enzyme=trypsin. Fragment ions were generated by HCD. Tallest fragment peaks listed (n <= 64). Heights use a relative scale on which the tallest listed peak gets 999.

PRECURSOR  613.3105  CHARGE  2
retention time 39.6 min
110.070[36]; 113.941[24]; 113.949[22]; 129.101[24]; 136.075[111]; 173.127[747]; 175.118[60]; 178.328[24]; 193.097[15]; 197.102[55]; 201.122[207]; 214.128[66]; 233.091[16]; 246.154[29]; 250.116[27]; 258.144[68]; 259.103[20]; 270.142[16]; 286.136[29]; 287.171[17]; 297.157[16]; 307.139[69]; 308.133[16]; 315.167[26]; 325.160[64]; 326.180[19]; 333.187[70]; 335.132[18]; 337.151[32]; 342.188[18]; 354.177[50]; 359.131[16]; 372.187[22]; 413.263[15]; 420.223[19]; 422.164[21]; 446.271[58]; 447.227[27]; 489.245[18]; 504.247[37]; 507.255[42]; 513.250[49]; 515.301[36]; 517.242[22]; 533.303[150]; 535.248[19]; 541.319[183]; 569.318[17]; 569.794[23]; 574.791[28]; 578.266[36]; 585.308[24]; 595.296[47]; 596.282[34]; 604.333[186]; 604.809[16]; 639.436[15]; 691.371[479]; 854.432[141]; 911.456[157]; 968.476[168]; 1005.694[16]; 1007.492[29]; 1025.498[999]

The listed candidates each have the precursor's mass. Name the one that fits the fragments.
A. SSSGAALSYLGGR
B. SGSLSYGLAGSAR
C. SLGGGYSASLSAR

Candidate C, SLGGGYSASLSAR.

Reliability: almost certain
Identified fragments: 175.118 [y(1)] | 246.154 [y(2)] | 333.187 [y(3)] | 446.271 [y(4)] | 533.303 [y(5)] | 691.371 [y(7)] | 854.432 [y(8)] | 911.456 [y(9)] | 968.476 [y(10)] | 1025.498 [y(11)] | 513.250 [y(11)^2+] | 569.794 [y(12)^2+] | 201.122 [b(2)] | 258.144 [b(3)] | 315.167 [b(4)] | 372.187 [b(5)] | 535.248 [b(6)] | 447.227 [y(9)-18^2+] | 1007.492 [y(11)-18] | 504.247 [y(11)-18^2+] | 297.157 [b(4)-18] | 354.177 [b(5)-18] | 517.242 [b(6)-18] | 173.127 [a(2)] | 287.171 [a(4)] | 507.255 [a(6)] | 335.132 [GGGY internal] | 136.075 [immonium Y]